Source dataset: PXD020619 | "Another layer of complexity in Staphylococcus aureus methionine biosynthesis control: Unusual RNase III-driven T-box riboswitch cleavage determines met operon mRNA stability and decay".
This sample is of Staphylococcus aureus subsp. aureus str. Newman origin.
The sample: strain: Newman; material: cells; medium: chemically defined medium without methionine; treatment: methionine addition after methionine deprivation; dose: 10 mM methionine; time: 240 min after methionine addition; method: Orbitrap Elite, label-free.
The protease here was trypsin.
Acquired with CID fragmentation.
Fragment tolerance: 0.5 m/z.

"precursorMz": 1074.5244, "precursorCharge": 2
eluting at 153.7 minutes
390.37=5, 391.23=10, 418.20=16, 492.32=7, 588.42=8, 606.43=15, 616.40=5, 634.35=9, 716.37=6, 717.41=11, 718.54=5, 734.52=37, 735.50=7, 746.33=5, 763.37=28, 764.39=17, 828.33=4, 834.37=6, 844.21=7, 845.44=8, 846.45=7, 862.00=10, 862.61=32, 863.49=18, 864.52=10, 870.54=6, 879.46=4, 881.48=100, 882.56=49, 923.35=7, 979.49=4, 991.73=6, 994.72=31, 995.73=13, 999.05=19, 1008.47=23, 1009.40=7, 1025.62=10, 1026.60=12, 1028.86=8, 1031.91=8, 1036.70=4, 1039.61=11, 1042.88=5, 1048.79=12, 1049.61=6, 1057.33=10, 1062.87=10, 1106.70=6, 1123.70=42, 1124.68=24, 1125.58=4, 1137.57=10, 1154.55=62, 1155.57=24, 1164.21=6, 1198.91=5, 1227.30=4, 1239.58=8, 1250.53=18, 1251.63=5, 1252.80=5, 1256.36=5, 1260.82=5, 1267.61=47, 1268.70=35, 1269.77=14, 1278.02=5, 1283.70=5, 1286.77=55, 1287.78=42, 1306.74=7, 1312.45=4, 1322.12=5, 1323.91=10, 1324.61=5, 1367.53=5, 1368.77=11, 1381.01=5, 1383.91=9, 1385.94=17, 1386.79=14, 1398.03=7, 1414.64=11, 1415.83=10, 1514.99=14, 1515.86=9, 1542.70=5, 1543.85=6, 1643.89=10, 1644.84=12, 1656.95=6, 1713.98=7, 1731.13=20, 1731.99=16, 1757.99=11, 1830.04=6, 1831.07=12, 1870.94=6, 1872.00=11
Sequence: [Carbamidomethyl]-FNVSEEVYEIFQNTMLK - likely, 70%
Labelled peaks: 390.37 = a(3) | 391.23 = y(3) | 418.20 = b(3) | 492.32 = y(4) | 588.42 = y(5)-H2O | 606.43 = y(5) | 616.40 = b(5)-H2O | 634.35 = b(5) | 716.37 = y(6)-H2O | 717.41 = y(6)-NH3 | 718.54 = y(6)-NH3+i | 734.52 = y(6) | 746.33 = b(6)-NH3 | 763.37 = b(6) | 764.39 = b(6)+i | 834.37 = a(7) | 845.44 = b(7)-NH3 | 862.61 = b(7) | 863.49 = b(7)+i | 881.48 = y(7) | 882.56 = y(7)+i | 994.72 = y(8) | 995.73 = y(8)+i | 1008.47 = b(8)-NH3 | 1009.40 = b(8)-NH3+i | 1025.62 = b(8) | 1106.70 = y(9)-NH3 | 1123.70 = y(9) | 1124.68 = y(9)+i | 1137.57 = b(9)-NH3 | 1154.55 = b(9) | 1155.57 = b(9)+i | 1250.53 = b(10)-NH3 | 1251.63 = b(10)-NH3+i | 1267.61 = b(10) | 1268.70 = b(10)+i | 1286.77 = y(10) | 1287.78 = y(10)+i | 1368.77 = y(11)-NH3 | 1385.94 = y(11) | 1386.79 = y(11)+i | 1414.64 = b(11) | 1415.83 = b(11)+i | 1514.99 = y(12) | 1515.86 = y(12)+i | 1542.70 = b(12) | 1543.85 = b(12)+i | 1643.89 = y(13) | 1644.84 = y(13)+i | 1656.95 = b(13) | 1713.98 = y(14)-NH3 | 1731.13 = y(14) | 1731.99 = y(14)+i | 1757.99 = b(14) | 1830.04 = y(15) | 1870.94 = b(15)-H2O | 1872.00 = b(15)-NH3